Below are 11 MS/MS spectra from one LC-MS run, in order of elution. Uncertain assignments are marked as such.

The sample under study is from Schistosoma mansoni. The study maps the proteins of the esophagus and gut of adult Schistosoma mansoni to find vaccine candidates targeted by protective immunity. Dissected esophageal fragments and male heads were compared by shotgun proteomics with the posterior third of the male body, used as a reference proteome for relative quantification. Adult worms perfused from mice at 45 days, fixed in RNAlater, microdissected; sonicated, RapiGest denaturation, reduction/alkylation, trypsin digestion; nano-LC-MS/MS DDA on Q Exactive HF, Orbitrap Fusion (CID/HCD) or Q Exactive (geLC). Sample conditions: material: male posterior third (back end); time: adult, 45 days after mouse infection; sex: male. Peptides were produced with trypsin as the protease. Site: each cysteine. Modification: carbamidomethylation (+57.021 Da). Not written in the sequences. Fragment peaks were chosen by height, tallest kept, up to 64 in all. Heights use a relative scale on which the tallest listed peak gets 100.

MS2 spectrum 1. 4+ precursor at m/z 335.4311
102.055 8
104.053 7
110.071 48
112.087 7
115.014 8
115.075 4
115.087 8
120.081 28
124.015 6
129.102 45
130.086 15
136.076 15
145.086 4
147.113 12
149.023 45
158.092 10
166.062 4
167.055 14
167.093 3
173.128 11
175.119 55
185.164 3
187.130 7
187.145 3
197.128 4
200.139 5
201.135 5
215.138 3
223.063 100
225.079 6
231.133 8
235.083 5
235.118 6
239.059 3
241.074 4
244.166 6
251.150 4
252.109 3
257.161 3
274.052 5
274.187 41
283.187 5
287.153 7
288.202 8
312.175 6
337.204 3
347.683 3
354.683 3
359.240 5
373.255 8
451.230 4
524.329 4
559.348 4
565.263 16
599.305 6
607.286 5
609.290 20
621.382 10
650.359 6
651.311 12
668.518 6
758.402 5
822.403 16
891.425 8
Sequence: IM(ox)RPHGNSGVVR
ID confidence: probable
Theoretical neutral mass: 1337.6986 Da | Precursor error: -2.5 ppm | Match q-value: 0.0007 | Measured neutral mass: 1337.695 Da
Explained peaks:
104.053	immonium M
110.071	immonium H
112.087	immonium R-NH3
158.092	y1-NH3
175.119	y1
187.130	y3++
197.128	b2-CH4SO
257.161	y2-NH3
274.187	y2
354.683	b6++
373.255	y3
758.402	b7-CH4SO
822.403	b7
891.425	b8-H2O

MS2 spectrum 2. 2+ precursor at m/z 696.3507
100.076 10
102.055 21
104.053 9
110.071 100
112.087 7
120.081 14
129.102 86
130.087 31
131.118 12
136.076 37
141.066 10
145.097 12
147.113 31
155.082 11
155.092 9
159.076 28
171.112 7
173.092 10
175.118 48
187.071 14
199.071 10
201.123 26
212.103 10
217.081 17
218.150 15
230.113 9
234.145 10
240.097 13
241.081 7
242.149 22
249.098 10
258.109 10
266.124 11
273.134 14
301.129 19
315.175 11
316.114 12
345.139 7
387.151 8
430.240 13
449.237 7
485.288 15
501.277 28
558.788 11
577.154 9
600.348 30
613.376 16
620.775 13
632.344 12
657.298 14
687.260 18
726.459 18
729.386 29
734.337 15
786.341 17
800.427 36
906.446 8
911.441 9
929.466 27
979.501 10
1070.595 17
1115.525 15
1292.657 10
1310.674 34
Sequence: QESEQLKNM(ox)IR
ID confidence: probable
Theoretical neutral mass: 1390.6875 Da | Precursor error: -0.4 ppm | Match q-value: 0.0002 | Measured neutral mass: 1390.687 Da
Explained peaks:
102.055	immonium E
104.053	immonium M
112.087	immonium R-NH3
175.118	y1
230.113	a2
240.097	b2-H2O
241.081	b2-NH3
258.109	b2
345.139	b3
558.788	y9-H2O++
613.376	y5-CH4SO
726.459	y6-CH4SO
1070.595	y9-CH4SO

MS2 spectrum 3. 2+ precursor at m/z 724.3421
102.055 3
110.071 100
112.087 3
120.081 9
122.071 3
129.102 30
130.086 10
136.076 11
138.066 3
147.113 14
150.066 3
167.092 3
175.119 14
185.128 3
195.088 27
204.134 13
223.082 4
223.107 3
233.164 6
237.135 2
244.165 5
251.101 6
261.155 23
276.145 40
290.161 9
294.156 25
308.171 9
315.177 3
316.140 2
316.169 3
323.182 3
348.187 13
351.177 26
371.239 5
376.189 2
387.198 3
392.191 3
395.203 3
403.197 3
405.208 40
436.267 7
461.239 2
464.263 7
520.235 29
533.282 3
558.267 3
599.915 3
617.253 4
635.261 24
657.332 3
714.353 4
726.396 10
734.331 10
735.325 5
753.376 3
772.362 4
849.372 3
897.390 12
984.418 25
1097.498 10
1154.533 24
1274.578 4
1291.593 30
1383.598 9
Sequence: GVHGLSYVDDGSGGK
ID confidence: confident
Theoretical neutral mass: 1446.6739 Da | Precursor error: -3.0 ppm | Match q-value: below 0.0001 | Measured neutral mass: 1446.670 Da
Explained peaks:
110.071	immonium H
129.102	a2
130.086	y1-NH3
136.076	immonium Y
147.113	y1
167.092	internal HG-CO
195.088	internal HG
204.134	y2
223.107	internal SY-CO
237.135	internal VH
251.101	internal SY
261.155	y3
276.145	b3-H2O
294.156	b3
308.171	internal HGL
323.182	a4
348.187	y4
351.177	b4
387.198	y5-H2O
395.203	internal HGLS
405.208	y5
436.267	a5
464.263	b5
520.235	y6
533.282	b6-H2O
617.253	y7-H2O
635.261	y7
714.353	b7
734.331	y8
897.390	y9
984.418	y10
1097.498	y11
1154.533	y12
1274.578	y13-NH3
1291.593	y13

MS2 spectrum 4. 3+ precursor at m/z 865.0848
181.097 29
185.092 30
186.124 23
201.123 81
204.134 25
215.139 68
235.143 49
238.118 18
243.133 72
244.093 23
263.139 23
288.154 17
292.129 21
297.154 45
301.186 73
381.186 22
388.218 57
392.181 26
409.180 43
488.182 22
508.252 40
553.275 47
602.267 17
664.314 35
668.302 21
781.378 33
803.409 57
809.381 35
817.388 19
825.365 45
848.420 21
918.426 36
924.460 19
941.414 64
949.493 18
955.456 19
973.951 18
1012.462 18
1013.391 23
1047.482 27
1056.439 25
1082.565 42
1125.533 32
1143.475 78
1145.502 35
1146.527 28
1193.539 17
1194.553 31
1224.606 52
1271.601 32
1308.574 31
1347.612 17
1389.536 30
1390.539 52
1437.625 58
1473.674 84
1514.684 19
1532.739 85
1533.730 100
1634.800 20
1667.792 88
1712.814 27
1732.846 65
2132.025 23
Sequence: SISSSPAQTTTPSGEQRFDLDSPGK
ID confidence: probable
Theoretical neutral mass: 2592.2304 Da | Precursor error: +0.9 ppm | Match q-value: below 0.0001 | Measured neutral mass: 2592.233 Da
Explained peaks:
186.124	y2-H2O
201.123	b2
204.134	y2
288.154	b3
301.186	y3
388.218	y4
817.388	y15++
973.951	y18-NH3++
1532.739	y14
1533.730	y14 iso1
2132.025	y20

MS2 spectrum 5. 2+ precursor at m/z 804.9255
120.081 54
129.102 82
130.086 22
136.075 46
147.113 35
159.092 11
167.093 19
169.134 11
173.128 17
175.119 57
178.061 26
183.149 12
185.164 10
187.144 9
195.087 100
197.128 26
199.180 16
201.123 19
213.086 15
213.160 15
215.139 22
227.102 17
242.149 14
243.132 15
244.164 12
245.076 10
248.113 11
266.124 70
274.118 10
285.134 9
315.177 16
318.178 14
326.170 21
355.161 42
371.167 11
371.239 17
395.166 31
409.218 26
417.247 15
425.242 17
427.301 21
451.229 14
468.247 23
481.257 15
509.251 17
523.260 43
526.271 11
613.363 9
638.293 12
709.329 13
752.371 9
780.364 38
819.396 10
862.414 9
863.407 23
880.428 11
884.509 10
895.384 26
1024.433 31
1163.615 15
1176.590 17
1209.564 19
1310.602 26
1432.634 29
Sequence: GHAEPDIVIM(ox)LVGNK
ID confidence: confident
Theoretical neutral mass: 1607.8341 Da | Precursor error: +1.4 ppm | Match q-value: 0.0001 | Measured neutral mass: 1607.836 Da
Explained peaks:
129.102	y1-H2O
130.086	y1-NH3
147.113	y1
167.093	a2
195.087	b2
248.113	b3-H2O
266.124	b3
318.178	y3
326.170	internal PDI
395.166	b4
417.247	y4
425.242	internal PDIV
613.363	y6-CH4SO
819.396	b8

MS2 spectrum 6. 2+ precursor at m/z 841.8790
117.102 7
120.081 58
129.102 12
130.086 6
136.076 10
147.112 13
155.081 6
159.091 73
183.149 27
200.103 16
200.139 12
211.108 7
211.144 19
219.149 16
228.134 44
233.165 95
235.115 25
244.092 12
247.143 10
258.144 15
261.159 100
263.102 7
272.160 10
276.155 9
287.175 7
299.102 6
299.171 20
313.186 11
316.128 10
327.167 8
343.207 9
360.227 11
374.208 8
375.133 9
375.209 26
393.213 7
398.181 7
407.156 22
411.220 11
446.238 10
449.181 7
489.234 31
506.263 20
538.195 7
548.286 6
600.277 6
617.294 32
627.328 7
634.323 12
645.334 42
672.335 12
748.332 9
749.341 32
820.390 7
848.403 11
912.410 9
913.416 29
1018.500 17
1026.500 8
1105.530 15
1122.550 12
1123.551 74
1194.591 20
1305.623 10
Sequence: DFWESPFEPHYTK
ID confidence: confident
Theoretical neutral mass: 1681.7413 Da | Precursor error: +1.3 ppm | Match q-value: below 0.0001 | Measured neutral mass: 1681.743 Da
Explained peaks:
120.081	immonium F
129.102	y1-H2O
130.086	y1-NH3
136.076	immonium Y
147.112	y1
159.091	immonium W
263.102	b2
393.213	y3-H2O
398.181	internal PHY
411.220	y3
449.181	b3
548.286	y4
627.328	y5-H2O
645.334	y5
1018.500	y8
1105.530	y9
Likely also present: IFVQAPIYDQMVEK, charge 2, m/z 840.93; its peaks: b2 261.159, y2 276.155, b3 360.227, y4 506.263, y5 634.323, y7 912.410, y9 1122.550

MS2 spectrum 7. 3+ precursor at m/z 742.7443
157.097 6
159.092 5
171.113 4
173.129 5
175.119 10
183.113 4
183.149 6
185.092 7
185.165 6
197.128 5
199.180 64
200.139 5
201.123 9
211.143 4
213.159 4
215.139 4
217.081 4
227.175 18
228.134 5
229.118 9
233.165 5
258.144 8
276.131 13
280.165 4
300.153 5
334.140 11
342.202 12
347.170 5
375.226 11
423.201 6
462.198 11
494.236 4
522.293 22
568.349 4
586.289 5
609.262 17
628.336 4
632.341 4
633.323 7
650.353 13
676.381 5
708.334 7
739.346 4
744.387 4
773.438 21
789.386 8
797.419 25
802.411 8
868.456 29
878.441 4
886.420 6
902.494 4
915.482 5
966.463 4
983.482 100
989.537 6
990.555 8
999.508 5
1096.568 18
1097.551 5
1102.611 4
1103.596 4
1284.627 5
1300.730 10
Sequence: SKLPSSSNIPLSELPSISEIK
ID confidence: possible
Measured neutral mass: 2225.211 Da
Explained peaks:
676.381	y6
773.438	y7
1102.611	y10

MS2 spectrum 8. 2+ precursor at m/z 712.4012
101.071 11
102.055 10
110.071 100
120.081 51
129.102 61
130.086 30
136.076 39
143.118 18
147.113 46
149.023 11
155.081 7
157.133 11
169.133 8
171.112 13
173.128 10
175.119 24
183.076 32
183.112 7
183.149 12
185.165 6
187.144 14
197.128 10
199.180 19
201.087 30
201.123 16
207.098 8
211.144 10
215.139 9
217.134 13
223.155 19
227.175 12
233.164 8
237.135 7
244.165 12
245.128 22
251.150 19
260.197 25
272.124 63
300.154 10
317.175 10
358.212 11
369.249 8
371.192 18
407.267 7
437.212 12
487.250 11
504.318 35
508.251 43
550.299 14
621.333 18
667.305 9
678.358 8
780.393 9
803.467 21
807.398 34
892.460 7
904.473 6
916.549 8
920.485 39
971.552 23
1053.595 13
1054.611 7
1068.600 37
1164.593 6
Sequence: (ac)-SAAVHIGELPFLK
ID confidence: confident
Theoretical neutral mass: 1422.7871 Da | Precursor error: +0.5 ppm | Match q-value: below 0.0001 | Measured neutral mass: 1422.788 Da
Explained peaks:
102.055	a1
110.071	immonium H
120.081	immonium F
129.102	y1-H2O
130.086	y1-NH3
143.118	internal AV-CO
147.113	y1
171.112	internal AV
183.076	b2-H2O
183.149	internal LP-CO
201.087	b2
211.144	internal LP
217.134	internal PF-CO
223.155	internal HI-CO
237.135	internal VH
245.128	internal PF
251.150	internal HI
260.197	y2
272.124	b3
300.154	internal IGE
358.212	internal LPF
371.192	b4
407.267	y3
437.212	internal HIGE
504.318	y4
508.251	b5
621.333	b6
678.358	b7
803.467	y7
807.398	b8
916.549	y8
920.485	b9

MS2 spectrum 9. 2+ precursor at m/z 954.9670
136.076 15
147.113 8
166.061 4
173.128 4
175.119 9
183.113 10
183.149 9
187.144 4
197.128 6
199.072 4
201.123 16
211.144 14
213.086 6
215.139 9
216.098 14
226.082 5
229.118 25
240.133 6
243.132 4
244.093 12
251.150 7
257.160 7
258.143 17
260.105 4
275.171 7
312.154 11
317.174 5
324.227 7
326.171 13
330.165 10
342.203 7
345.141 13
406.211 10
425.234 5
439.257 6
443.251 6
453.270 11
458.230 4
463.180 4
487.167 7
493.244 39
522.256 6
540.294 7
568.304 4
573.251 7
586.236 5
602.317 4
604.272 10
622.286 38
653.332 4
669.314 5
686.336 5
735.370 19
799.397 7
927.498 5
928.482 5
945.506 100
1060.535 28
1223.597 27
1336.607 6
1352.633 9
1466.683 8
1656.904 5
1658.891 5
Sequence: LDITNEYDPLIESMQK
ID confidence: confident
Theoretical neutral mass: 1907.9186 Da | Precursor error: +0.4 ppm | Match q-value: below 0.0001 | Measured neutral mass: 1907.919 Da
Explained peaks:
136.076	immonium Y
147.113	y1
183.149	internal PL-CO
187.144	internal IT-CO
197.128	internal IT-H2O
201.123	a2
211.144	internal PL
213.086	internal DP
215.139	internal IT
216.098	internal TN
226.082	internal NE-H2O
229.118	b2
243.132	internal IE
244.093	internal NE
257.160	y2-H2O
258.143	y2-NH3
260.105	internal MQ
275.171	y2
312.154	internal DIT-H2O
324.227	internal PLI
326.171	internal DPL
330.165	internal DIT
342.203	b3
345.141	internal TNE
406.211	y3
439.257	internal DPLI
443.251	b4
453.270	internal PLIE
493.244	y4
522.256	y9-NH3++
604.272	y5-H2O
622.286	y5
669.314	b6-NH3
686.336	b6
735.370	y6
927.498	y8-H2O
928.482	y8-NH3
945.506	y8
1060.535	y9
1223.597	y10
1352.633	y11
1466.683	y12

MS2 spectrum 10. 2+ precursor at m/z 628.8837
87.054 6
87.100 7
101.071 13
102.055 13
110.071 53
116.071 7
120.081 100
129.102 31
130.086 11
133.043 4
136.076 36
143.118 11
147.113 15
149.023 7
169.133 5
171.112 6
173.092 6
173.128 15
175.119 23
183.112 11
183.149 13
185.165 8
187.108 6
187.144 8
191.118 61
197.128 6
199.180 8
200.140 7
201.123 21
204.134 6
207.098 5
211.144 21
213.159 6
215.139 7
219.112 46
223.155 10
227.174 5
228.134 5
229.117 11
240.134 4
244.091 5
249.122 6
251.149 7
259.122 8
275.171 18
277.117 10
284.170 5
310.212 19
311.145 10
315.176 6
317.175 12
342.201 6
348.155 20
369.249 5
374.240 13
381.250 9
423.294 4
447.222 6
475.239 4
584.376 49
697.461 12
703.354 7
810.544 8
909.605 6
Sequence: AFEVIIPLVAGK
ID confidence: confident
Theoretical neutral mass: 1255.7540 Da | Precursor error: -0.9 ppm | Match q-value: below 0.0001 | Measured neutral mass: 1255.753 Da
Explained peaks:
102.055	immonium E
120.081	immonium F
129.102	y1-H2O
130.086	y1-NH3
143.118	internal VA-CO
147.113	y1
171.112	internal VA
183.149	internal IP-CO
185.165	internal VI-CO
187.108	y2-NH3
191.118	a2
199.180	internal II-CO
201.123	internal EV-CO
204.134	y2
211.144	internal IP
213.159	internal VI
219.112	b2
227.174	internal II
228.134	internal VAG
229.117	internal EV
249.122	internal FE-CO
275.171	y3
277.117	internal FE
310.212	internal PLV
342.201	internal EVI
348.155	b3
374.240	y4
381.250	internal PLVA
423.294	internal VIIP
447.222	b4
584.376	y6
697.461	y7
810.544	y8
909.605	y9

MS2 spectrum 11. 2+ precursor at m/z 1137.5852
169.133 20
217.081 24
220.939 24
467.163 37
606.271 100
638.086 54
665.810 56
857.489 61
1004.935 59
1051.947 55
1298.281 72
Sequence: SEMSGNLLQALLAIVQCANNK
ID confidence: possible
Measured neutral mass: 2273.156 Da
Explained peaks:
217.081	b2
606.271	y5